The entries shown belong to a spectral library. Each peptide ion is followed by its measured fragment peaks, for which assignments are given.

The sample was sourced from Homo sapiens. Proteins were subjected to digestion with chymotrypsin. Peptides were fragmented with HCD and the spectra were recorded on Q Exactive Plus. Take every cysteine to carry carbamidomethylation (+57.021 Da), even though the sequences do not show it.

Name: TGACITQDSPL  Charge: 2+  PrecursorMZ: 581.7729
[934.423:2]
[917.403:2]
[916.376:4] (b9-H2O)
[847.382:2]
[787.445:2]
[771.952:2]
[771.450:2]
[732.335:3] (b7)
[694.682:2]
[676.837:2]
[676.420:2]
[660.341:2]
[642.313:2] (y6-H2O)
[604.286:2]
[591.870:2]
[586.273:2]
[560.278:2]
[545.264:2]
[509.779:3]
[503.226:8] (b5)
[485.224:2]
[484.268:2]
[478.601:2]
[475.233:4] (a5)
[440.904:2]
[440.570:2]
[434.897:2]
[432.170:5] (int. TQDS)
[418.228:2]
[414.165:2]
[412.216:5]
[390.143:7] (b4)
[362.151:2] (a4)
[361.685:2]
[352.167:2]
[345.139:3] (int. TQD)
[341.184:2]
[331.125:2] (int. QDS)
[316.186:6] (y3)
[313.154:2]
[299.135:5]
[289.096:2] (int. GAC)
[277.119:2]
[274.122:2]
[265.155:2]
[263.138:13]
[247.140:2]
[246.126:3]
[244.092:3]
[243.134:2]
[242.149:2]
[240.134:4]
[232.112:2]
[230.113:10] (b3)
[229.154:100] (y2)
[229.118:2]
[228.134:2]
[219.113:2]
[217.081:2]
[215.138:4]
[213.159:2]
[212.103:2] (b3-H2O)
[210.025:3]
[205.096:3]
[203.139:3]
[201.123:4]
[200.139:4]
[189.087:3]
[188.070:6]
[187.144:4]
[185.092:4]
[183.149:3]
[183.113:2]
[182.081:3]
[173.128:3]
[173.092:2]
[171.112:2]
[166.086:13]
[166.053:3]
[165.054:2]
[159.091:2]
[159.076:5] (b2)
[157.133:2]
[157.096:2]
[150.057:2]
[147.112:2]
[143.118:3]
[141.101:2]
[136.076:7]
[133.043:6] (imm C(cam))
[132.102:8] (y1)
[131.117:2]
[131.080:2] (a2)
[129.102:25]
[129.065:2]
[120.081:19]
[110.071:6]
[104.053:4]
[102.055:4]
[101.071:4] (imm Q)
Assignment confidence: secure

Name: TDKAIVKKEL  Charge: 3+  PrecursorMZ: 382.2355
[800.526:7] (y7)
[729.491:6] (y6)
[687.440:5]
[669.424:5]
[628.365:2] (b6)
[616.402:15] (y5)
[598.388:5] (y5-H2O)
[593.751:2]
[540.386:3]
[529.296:10] (b5)
[522.325:15] (y9^2)
[517.333:22] (y4)
[516.307:20]
[516.233:2]
[513.318:4] (y9-H2O^2)
[511.565:2]
[511.286:2] (b5-H2O)
[508.282:4]
[507.790:4]
[507.304:10] (b9^2)
[503.316:3]
[501.300:4] (a5)
[499.764:2]
[499.331:5]
[498.298:2] (b9-H2O^2)
[494.293:2]
[490.267:2]
[486.234:2]
[485.303:4] (int. VKKE)
[469.346:2] (int. IVKK)
[464.812:20] (y8^2)
[456.787:3]
[456.300:4] (y8-NH3^2)
[442.779:3] (b8^2)
[416.213:11] (b4)
[412.288:3] (int. KAIV)
[408.273:5]
[404.249:4]
[400.764:3] (y7^2)
[400.254:6]
[399.267:2]
[398.203:11] (b4-H2O)
[389.239:15] (y3)
[386.241:4] (int. KKE)
[376.230:10] (precursor-H2O^3)
[367.561:6]
[366.901:5]
[361.227:4]
[360.896:3]
[356.266:3] (int. VKK)
[348.552:5] (y9^3)
[345.176:4] (b3)
[334.742:2]
[327.165:4] (b3-H2O)
[315.164:5] (int. DKA)
[308.704:4] (y5^2)
[297.154:4]
[284.196:2] (int. AIV)
[276.155:5]
[266.124:3]
[258.144:2]
[257.197:9]
[251.154:19]
[244.129:6]
[243.134:8] (y2-H2O)
[242.149:7]
[240.134:8]
[234.123:3]
[233.642:2]
[233.165:4]
[231.612:3]
[228.170:8]
[226.118:8]
[223.155:2]
[222.160:2]
[217.081:8] (b2)
[209.092:3]
[200.139:2]
[199.071:2] (b2-H2O)
[197.128:2]
[189.087:9] (a2)
[185.128:4]
[173.055:3]
[171.076:11]
[166.061:2]
[157.133:3]
[155.118:3]
[148.060:2]
[145.097:4]
[136.076:5]
[132.102:15] (y1)
[129.112:2]
[129.102:100]
[129.066:5]
[127.050:3]
[120.081:54]
[110.071:27]
[103.055:6]
[102.055:4] (imm E)
[101.071:2]
Assignment confidence: secure

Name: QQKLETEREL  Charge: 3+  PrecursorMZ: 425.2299
[889.458:19] (y7)
[776.379:32] (y6)
[758.367:29] (y6-H2O)
[740.355:6]
[696.344:9]
[647.336:100] (y5)
[645.285:4]
[629.328:13] (y5-H2O)
[628.828:9]
[627.278:6]
[611.313:6]
[610.320:10] (b5-NH3)
[603.309:5]
[597.280:11]
[593.293:6]
[572.287:4]
[570.299:20]
[564.798:5] (y9-NH3^2)
[564.306:9] (y9-H2O^2)
[563.280:4] (b9-NH3^2)
[555.792:6]
[554.274:4]
[549.783:6]
[546.288:62] (y4)
[541.276:4]
[534.252:10]
[528.276:19] (y4-H2O)
[516.239:6] (int. ETER)
[509.282:12] (y8^2)
[501.259:5]
[500.770:4] (y8-NH3^2)
[500.276:4] (y8-H2O^2)
[498.230:4]
[481.276:42] (b4-NH3)
[479.224:9]
[478.240:7]
[466.246:5]
[464.250:20]
[463.265:19]
[462.281:4]
[455.271:4]
[453.281:10]
[446.239:6]
[443.744:5]
[436.256:8]
[433.210:6]
[419.225:82] (precursor-H2O^3)
[417.246:33] (y3)
[413.222:26]
[407.878:5]
[407.548:8]
[407.219:5]
[401.872:5]
[400.219:5] (y3-NH3)
[387.201:5] (int. TER)
[381.531:34]
[375.526:10]
[368.191:13] (b3-NH3)
[367.209:8] (b3-H2O)
[366.857:4]
[351.166:11]
[350.183:6]
[324.171:8] (y5^2)
[305.170:5] (b5-H2O^2)
[291.174:8]
[279.132:10]
[269.124:5]
[256.140:6]
[243.133:9] (y2-H2O)
[240.650:6] (b4-H2O^2)
[240.134:12]
[240.097:9] (b2-NH3)
[239.150:5]
[239.113:12] (b2-H2O)
[231.644:11]
[226.652:23]
[218.632:8]
[215.139:4]
[213.085:7]
[212.103:5]
[201.123:4]
[197.129:4]
[195.113:6]
[195.076:7]
[185.092:9]
[182.081:8]
[167.081:6]
[156.077:5]
[155.081:8]
[143.118:5]
[136.076:18]
[132.102:14] (y1)
[130.050:20]
[129.102:98]
[129.066:12]
[127.086:7]
[120.080:7]
[110.071:9]
[102.055:49] (imm E)
[101.071:9] (a1)
Assignment confidence: secure